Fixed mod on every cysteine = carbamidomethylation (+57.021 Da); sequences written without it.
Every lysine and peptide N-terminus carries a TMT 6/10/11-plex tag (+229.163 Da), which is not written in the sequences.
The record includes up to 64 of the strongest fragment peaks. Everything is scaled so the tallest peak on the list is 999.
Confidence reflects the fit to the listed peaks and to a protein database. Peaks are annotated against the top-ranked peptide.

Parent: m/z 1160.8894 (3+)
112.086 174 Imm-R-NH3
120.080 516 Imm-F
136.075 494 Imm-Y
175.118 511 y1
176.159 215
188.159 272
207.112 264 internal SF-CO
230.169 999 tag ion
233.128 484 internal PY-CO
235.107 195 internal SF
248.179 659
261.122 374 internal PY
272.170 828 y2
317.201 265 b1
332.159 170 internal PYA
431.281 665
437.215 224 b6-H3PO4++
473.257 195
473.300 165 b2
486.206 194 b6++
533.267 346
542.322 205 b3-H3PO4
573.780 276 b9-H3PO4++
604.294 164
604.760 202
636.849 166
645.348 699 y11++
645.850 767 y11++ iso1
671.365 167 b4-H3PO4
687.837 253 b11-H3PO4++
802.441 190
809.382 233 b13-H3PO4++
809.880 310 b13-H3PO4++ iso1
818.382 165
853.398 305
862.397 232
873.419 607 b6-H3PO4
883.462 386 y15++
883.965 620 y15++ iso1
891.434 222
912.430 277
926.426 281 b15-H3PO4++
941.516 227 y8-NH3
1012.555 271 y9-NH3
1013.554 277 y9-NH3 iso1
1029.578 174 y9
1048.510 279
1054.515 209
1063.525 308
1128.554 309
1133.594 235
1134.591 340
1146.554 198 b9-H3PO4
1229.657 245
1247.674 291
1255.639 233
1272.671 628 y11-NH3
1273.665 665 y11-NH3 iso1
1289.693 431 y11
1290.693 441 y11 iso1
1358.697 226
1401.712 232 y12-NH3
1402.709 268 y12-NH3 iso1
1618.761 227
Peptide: SRS(ph)ESDVSSVEQDSFIEPYATTSQLRPR, probability 0.60 / SRSES(ph)DVSSVEQDSFIEPYATTSQLRPR, probability 0.25 / something else, probability 0.15
The fragments leave the site open.
Protein match: Centrosomal protein of 89 kDa (CEP89, Q96ST8)
Location: 75-102
Protein's organism: Homo sapiens
Observed mass: 3479.646 Da

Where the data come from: The sample is from Homo sapiens. Recorded for this sample: strain: KKU-213; material: biliary tract cancer cells; extract: IMAC phosphopeptide enrichment. Digestion: trypsin. MS/MS acquired on Q Exactive.